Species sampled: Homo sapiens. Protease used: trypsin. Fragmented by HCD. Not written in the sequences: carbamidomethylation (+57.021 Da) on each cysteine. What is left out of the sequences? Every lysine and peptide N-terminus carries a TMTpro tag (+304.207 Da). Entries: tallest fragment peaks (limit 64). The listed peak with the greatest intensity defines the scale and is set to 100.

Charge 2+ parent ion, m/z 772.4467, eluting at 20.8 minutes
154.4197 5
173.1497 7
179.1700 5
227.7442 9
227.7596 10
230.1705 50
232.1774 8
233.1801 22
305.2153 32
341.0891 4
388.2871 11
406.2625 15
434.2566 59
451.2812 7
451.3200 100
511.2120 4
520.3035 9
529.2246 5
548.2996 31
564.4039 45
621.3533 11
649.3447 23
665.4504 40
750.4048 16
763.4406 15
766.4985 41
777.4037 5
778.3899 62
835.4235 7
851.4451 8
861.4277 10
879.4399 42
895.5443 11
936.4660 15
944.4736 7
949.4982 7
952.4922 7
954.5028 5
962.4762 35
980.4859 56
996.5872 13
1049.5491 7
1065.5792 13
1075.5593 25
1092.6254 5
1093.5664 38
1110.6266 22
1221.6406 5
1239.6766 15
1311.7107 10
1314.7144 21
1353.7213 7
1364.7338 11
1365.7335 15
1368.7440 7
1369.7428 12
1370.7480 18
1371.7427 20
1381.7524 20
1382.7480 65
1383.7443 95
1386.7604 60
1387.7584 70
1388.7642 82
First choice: ENTQ(+0.98)TTIK
Chance of being right: 0.99
Mods: deamidation on Q4
Formula: C54[13C]14H116N12[15N]4O23
Mass error: +2.5 ppm
Bond coverage: 7 of 7
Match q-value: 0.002
Order not fixed by the main ion series: none
Interpreted peaks:
- y1, 451.3200
- b4, 778.3899
- b1, 434.2566
- b6, 980.4859
- y2, 564.4039
- b5, 879.4399
- y4, 766.4985
- y3, 665.4504
- b7, 1093.5664
- b6-H2O, 962.4762
- intact tag, 305.2153
- b2, 548.2996
- b7-H2O, 1075.5593
- b3, 649.3447
- y7, 1110.6266
- a1, 406.2625
- parent-H2O²⁺, 763.4406
- a7, 1065.5792
- y6, 996.5872
- y5, 895.5443
- a3, 621.3533
- b5-H2O, 861.4277
- a2, 520.3035
- a5, 851.4451
- a6, 952.4922
- y7-H2O, 1092.6254